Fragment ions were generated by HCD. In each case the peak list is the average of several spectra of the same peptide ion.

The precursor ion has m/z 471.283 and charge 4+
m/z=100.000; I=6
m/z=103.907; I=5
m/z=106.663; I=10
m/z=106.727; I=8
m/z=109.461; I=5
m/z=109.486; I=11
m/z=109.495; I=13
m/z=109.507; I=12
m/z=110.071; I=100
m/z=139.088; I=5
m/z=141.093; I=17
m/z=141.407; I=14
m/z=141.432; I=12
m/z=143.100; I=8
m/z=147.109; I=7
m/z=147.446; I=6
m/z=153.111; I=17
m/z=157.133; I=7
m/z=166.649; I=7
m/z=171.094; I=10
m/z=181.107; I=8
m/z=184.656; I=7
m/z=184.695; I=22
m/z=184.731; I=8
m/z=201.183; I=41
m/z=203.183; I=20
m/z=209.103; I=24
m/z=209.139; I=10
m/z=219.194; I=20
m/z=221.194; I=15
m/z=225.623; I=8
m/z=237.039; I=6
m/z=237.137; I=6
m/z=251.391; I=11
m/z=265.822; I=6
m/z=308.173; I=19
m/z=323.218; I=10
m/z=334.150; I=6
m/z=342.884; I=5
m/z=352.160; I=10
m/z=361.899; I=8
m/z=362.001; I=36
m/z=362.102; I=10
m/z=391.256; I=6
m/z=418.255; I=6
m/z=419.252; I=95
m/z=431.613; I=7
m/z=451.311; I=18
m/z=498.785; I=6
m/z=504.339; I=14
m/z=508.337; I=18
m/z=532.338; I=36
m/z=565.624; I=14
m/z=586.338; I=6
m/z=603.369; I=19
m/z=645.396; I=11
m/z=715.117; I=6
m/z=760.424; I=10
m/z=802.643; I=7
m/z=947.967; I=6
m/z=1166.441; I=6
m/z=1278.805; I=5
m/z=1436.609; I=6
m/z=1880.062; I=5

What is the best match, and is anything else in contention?
[iTRAQ8plex]-NIAIVAHVDHGK[iTRAQ8plex]
Conf.: 99%
Other candidates: none found

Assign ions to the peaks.
Imm-H (110.071), int. VAH (308.173), int. HVD (352.160), a1 (391.256), b1 (419.252), y1 (451.311), y6^2 (498.785), a2 (504.339), y2 (508.337), b2 (532.338), b3-17 (586.338), b3 (603.369), y3 (645.396), y4 (760.424)

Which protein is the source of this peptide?
Putative elongation factor TypA-like SVR3, chloroplastic (SVR3, F4K410), residues 84 to 95.